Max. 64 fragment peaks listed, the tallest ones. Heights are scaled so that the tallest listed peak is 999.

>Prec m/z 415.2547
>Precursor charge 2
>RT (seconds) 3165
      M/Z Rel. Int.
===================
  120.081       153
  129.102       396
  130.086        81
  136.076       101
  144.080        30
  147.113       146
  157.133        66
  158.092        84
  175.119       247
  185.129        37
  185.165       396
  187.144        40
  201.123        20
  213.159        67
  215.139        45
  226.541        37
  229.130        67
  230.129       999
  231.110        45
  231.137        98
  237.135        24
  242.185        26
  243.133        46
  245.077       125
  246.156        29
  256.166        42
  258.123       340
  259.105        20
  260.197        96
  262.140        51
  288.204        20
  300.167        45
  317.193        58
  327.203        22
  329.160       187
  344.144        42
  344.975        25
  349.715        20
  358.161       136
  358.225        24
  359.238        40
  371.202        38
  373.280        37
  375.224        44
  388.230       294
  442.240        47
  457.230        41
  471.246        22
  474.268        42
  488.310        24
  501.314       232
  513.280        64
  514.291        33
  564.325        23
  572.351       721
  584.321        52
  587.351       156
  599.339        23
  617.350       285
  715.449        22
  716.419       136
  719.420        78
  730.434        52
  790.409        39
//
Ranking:
1. LVDELLK	70%
2. VLEILDK	10%
More than one peptide fits the precursor and some of the fragments.
Peak labels under the best match: 129.102: y1-H2O | 130.086: y1-NH3 | 147.113: y1 | 185.165: a2 | 213.159: b2 | 242.185: y2-H2O | 260.197: y2 | 373.280: y3 | 457.230: b4 | 599.339: y5-H2O | 617.350: y5 | 716.419: y6

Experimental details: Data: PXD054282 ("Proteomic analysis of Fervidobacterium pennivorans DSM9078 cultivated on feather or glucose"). Organism: Fervidobacterium pennivorans DSM 9078. Sample details: strain: DSM 9078; genome: CP003260. Protease: trypsin. Acquired on Orbitrap Exploris 480.